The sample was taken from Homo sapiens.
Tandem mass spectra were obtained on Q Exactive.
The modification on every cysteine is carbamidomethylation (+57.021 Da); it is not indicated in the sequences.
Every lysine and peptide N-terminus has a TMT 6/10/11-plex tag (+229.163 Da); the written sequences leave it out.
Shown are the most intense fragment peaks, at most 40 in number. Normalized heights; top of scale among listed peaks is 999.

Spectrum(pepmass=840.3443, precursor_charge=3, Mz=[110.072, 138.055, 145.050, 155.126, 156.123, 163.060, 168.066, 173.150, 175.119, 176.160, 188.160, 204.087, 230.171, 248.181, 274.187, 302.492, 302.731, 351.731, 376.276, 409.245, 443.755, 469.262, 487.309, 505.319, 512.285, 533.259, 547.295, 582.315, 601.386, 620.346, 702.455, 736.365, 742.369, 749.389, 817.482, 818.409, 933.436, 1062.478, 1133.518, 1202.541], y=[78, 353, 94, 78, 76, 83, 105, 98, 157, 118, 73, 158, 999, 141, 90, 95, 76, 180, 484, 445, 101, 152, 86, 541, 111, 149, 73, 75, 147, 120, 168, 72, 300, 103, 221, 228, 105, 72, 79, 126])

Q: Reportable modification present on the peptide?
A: Yep: phosphorylation on S4, phosphorylation on S6 and phosphorylation on S10.

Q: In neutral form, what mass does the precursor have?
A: Applying (m/z − 1.00728) × 3 yields 2518.011 Da.

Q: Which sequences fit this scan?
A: KDDS[Phospho]HS[Phospho]AEDS[Phospho]EDEK
Confidence in the match: 99%

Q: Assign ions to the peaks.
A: y1 +K (376.276) | y2 +E (505.319) | y3 +D (620.346) | y4 +E (749.389) | b2 +KD (702.455) | b2^2 (351.731) | b3 +D (817.482) | b3^2 (409.245) | y2-H2O (487.309) | y5-H3PO4 (818.409) | y6-H3PO4 (933.436) | y7-H3PO4 (1062.478) | y8-H3PO4 (1133.518) | b4-H3PO4^2 (443.755) | b5-H3PO4^2 (512.285) | Imm-H (110.072) | intact tag (230.171)

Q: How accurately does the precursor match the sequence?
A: -1.9 ppm, based on a calculated m/z of 840.3459.

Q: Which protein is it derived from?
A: Nuclear ubiquitous casein and cyclin-dependent kinase substrate 1 (NUCKS1, Q9H1E3), residues 70 to 83.

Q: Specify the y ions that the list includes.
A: y1, y2, y3 and y4.

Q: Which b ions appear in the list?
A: b2 and b3.